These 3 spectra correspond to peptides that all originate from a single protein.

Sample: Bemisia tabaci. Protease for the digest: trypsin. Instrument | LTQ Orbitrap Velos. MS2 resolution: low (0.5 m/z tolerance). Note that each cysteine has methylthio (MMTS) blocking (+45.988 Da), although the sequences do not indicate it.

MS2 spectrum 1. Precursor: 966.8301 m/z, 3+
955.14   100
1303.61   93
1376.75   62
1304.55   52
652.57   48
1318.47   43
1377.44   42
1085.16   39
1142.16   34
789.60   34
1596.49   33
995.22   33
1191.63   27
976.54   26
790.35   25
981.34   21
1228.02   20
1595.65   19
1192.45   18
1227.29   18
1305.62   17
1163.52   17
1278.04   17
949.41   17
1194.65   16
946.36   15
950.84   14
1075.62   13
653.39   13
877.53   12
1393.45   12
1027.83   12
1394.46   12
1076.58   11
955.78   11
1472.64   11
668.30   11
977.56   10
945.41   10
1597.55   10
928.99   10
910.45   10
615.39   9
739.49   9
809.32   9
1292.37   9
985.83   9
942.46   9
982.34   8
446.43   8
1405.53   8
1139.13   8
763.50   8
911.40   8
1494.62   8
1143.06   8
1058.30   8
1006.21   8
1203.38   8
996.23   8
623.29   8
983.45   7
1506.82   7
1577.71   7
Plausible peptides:
1) TGVSMFWTAPTDVTTPMVVNFVATVVK, probability 99%
Assigned peaks: y4 at 446.43; b6 at 623.29; y12++ at 652.57; y7 at 763.50; b15-H2O++ at 789.60; b7 at 809.32; y8 at 877.53; b8 at 910.45; y9 at 976.54; y9 isotope at 977.56; b9 at 981.34; b9 isotope at 982.34; y19++ at 995.22; y10 at 1075.62; b21++ at 1142.16; b22++ at 1191.63; b23++ at 1227.29; y23++ or b24++ at 1278.04; y12 at 1303.61; y12 isotope at 1304.55; b26++ at 1376.75; b13 at 1393.45; b13 isotope at 1394.46; b14 at 1494.62; b15-H2O at 1577.71; b15 at 1595.65

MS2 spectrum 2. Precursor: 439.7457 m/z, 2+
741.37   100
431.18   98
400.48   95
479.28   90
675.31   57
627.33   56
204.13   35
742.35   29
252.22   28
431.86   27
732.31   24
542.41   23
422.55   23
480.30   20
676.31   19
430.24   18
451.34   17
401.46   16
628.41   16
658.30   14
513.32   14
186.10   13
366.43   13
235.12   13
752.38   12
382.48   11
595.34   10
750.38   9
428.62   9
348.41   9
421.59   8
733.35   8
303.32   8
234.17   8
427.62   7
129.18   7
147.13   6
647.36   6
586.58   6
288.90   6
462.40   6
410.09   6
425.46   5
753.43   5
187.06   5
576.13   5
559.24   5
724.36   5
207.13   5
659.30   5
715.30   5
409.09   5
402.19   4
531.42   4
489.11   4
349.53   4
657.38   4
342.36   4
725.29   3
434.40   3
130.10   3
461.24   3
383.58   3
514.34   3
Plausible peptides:
1) HNNIPVGK, probability 99%
Assigned peaks: y1-H2O at 129.18; y1 at 147.13; y2-H2O at 186.10; y2 at 204.13; b2-H2O at 234.17; b2-NH3 at 235.12; b2 at 252.22; y3 at 303.32; y4 at 400.48; y4 isotope at 401.46; b4-H2O at 461.24; b4 at 479.28; b4 isotope at 480.30; y5 at 513.32; y5 isotope at 514.34; b5-NH3 at 559.24; y6 at 627.33; y6 isotope at 628.41; a6 at 647.36; b6-H2O at 657.38; b6-NH3 at 658.30; b6-NH3 isotope at 659.30; b6 at 675.31; b6 isotope at 676.31; b7-NH3 at 715.30; y7-NH3 at 724.36; b7 at 732.31; b7 isotope at 733.35; y7 at 741.37; y7 isotope at 742.35

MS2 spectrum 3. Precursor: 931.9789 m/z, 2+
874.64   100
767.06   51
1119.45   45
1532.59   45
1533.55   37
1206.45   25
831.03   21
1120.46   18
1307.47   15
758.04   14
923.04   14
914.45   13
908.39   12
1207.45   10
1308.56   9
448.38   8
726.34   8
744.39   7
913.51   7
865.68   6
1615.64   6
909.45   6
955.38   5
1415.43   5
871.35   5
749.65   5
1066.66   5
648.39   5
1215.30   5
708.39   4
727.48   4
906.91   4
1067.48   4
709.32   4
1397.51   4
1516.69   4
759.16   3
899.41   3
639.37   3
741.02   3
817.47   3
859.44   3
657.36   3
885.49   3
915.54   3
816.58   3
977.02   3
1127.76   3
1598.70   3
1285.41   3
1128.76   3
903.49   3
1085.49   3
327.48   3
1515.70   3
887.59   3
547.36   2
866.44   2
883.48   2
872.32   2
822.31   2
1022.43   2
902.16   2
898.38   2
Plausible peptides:
1) DSKPQTSPNPYTVTVTK, probability 99%
Assigned peaks: y4 at 448.38; y5 at 547.36; y6 at 648.39; b6 at 657.36; b7-H2O at 726.34; b7-H2O isotope at 727.48; b7 at 744.39; y14-H2O++ at 758.04; y14++ at 767.06; y15++ at 831.03; y16++ at 874.64; y8 at 908.39; y8 isotope at 909.45; precursor-H2O++ at 923.04; b9 at 955.38; y9 at 1022.43; y10 at 1119.45; y10 isotope at 1120.46; y11 at 1206.45; y11 isotope at 1207.45; b11 at 1215.30; y12 at 1307.47; y12 isotope at 1308.56; b13-H2O at 1397.51; b13 at 1415.43; y14-NH3 at 1515.70; b14 at 1516.69; y14 at 1532.59; y14 isotope at 1533.55; b15-NH3 at 1598.70; b15 at 1615.64

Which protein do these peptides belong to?
Reelin domain-containing protein (BEMITA_LOCUS7509, A0A9P0F3V6).

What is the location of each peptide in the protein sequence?
DSKPQTSPNPYTVTVTK (37-53), HNNIPVGK (85-92), TGVSMFWTAPTDVTTPMVVNFVATVVK (121-147).

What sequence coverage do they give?
31% coverage, from 52 of 168 residues.